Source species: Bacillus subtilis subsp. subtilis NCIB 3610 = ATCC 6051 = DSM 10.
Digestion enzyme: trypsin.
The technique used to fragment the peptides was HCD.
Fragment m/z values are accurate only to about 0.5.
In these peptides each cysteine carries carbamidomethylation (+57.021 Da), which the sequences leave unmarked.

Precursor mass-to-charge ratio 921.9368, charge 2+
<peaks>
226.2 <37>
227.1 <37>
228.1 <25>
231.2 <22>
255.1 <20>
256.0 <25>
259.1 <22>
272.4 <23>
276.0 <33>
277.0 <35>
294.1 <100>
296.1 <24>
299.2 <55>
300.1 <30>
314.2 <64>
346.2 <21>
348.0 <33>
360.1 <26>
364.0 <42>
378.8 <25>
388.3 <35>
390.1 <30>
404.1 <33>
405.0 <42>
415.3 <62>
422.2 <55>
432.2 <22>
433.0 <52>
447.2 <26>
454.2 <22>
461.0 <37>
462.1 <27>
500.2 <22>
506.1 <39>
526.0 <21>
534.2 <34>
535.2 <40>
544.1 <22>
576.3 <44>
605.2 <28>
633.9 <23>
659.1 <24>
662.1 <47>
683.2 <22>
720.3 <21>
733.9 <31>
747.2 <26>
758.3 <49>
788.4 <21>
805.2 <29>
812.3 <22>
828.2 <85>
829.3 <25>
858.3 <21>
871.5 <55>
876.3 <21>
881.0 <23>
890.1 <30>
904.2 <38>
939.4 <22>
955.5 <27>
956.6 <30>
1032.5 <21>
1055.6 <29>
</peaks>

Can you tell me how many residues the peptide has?
It has 15 residues.

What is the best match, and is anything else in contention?
TPTDFDQVQM[Oxidation]EIQFK (99%)

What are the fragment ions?
276.0 (y2-18) | 294.1 (y2) | 404.1 (y3-18) | 415.3 (b4) | 422.2 (y3) | 535.2 (y4) | 544.1 (b5-18) | 659.1 (b6-18) | 805.2 (b7) | 871.5 (y14^2) | 904.2 (b8) | 939.4 (y7) | 1032.5 (b9)

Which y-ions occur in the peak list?
y2, y3, y4, y7 and y14.